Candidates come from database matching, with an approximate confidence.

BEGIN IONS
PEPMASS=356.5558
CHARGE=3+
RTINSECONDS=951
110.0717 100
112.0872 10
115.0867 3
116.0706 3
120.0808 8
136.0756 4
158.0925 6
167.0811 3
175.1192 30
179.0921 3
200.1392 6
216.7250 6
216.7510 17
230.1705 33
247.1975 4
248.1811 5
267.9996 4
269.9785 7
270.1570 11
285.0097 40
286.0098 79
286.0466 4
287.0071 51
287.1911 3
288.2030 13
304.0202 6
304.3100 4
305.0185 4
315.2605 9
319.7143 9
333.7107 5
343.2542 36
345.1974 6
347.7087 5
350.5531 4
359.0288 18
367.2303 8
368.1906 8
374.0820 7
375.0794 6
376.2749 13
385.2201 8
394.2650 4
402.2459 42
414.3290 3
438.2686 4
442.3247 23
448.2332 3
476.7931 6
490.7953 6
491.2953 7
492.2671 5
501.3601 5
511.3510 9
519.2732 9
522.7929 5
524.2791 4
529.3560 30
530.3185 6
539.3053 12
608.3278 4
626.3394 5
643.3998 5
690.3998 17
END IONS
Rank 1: [+229.1629]-LVSHNIR
Estimated probability: 0.99
Calculated mass: 1066.6450 Da
Precursor error: +0.5 ppm
Share of listed intensity explained: 48%
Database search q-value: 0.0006
Protein: Neurobeachin-like 1 (Nbeal1, A0A8I6AQT8)
Observed mass: 1066.646 Da
Stretches of unproven order: none
Annotated peaks: immonium H 110.0717; immonium R-NH3 112.0872; y1-NH3+ 158.0925; y1+ 175.1192; cleaved tag 230.1705; y4++ 270.1570; y2+ 288.2030; a1+ 315.2605; b4++ 333.7107; b1+ 343.2542; parent-H2O+++ 350.5531; y3-NH3+ 385.2201; y3+ 402.2459; a2+ 414.3290; b6-H2O++ 438.2686; b2+ 442.3247; a3+ 501.3601; b3+ 529.3560; y4+ 539.3053; y5-H2O+ 608.3278; y5+ 626.3394

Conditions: Sampled organism(s): Rattus norvegicus. Experimental condition: material: adenohypophysis; multiplexed conditions: negative control and GnRH (gonadorelin) treated. Digestion protease: trypsin. Setup: Q Exactive HF, HCD.